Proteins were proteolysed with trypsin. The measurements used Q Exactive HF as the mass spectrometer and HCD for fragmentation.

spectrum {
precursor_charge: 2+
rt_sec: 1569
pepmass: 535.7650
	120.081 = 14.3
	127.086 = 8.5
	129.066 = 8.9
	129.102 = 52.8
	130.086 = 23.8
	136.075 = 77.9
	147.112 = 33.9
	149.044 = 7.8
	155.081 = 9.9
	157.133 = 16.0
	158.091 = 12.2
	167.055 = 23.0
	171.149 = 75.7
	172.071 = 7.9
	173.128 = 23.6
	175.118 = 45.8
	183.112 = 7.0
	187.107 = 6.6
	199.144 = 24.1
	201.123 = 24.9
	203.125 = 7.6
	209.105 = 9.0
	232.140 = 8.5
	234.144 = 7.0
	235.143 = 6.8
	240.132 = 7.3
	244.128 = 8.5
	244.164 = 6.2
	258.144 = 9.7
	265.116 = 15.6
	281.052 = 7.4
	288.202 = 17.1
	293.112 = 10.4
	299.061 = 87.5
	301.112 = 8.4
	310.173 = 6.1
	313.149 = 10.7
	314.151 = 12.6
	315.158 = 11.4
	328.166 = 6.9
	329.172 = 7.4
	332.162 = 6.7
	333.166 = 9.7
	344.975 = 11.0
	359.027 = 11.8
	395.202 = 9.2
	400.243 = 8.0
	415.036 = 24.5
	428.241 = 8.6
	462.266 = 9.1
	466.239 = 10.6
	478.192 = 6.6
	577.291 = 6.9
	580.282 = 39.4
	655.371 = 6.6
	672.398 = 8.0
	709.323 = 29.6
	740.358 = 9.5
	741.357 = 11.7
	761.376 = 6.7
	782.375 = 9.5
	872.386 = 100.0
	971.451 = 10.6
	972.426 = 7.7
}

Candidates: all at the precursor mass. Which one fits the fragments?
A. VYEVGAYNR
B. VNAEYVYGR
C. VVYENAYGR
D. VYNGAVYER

Answer C: VVYENAYGR. Matched b and y ion counts: 4 for A, 5 for B, 9 for C and 2 for D.

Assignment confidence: near certain
Ion assignments: {"175.118": "y1", "232.140": "y2", "395.202": "y3", "466.239": "y4", "580.282": "y5", "709.323": "y6", "872.386": "y7", "971.451": "y8", "199.144": "b2", "158.091": "y1-NH3", "171.149": "a2", "478.192": "int(YENA)", "136.075": "Y immonium"}